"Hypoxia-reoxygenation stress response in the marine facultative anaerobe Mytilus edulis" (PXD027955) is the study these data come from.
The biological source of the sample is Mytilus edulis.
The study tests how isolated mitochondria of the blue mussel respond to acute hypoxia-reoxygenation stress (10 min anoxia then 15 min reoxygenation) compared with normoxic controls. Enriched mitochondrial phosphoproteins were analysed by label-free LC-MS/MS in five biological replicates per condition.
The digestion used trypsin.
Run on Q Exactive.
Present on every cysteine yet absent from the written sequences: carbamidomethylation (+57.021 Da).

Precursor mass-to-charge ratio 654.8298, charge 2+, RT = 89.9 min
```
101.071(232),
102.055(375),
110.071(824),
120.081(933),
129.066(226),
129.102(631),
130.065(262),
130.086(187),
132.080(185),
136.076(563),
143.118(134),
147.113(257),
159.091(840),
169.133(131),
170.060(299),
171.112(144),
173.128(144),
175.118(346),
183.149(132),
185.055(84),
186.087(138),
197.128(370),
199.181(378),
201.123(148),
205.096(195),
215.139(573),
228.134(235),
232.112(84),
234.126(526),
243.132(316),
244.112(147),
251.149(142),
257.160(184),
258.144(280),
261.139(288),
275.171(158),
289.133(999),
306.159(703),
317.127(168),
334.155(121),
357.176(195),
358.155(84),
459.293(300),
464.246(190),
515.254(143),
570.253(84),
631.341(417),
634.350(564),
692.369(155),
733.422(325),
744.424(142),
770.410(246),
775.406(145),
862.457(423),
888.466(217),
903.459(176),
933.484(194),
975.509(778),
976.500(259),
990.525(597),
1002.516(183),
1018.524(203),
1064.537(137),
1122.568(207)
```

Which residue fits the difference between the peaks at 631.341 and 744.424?
Difference 113.083, in line with leucine or isoleucine (L/I) (residue mass 113.084).

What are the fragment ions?
y1 147.113
y2 275.171
y4 459.293
y6 631.341
y7 744.424
y10 975.509
y11 1122.568
b2 334.155
y1-18 129.102
y1-17 130.086
y2-18 257.160
y2-17 258.144
a2 306.159
internal IGDA 357.176
immonium Q 101.071
immonium F 120.081
immonium W 159.091

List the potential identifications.
WFSGSIGDAIQK - secure

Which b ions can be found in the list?
b2.

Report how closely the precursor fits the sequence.
The theoretical value, m/z 654.8328, yields a relative error of -4.5 ppm.

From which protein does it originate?
UBX domain-containing protein (MEDL_2534, A0A8S3PSL5), residues 3 to 14.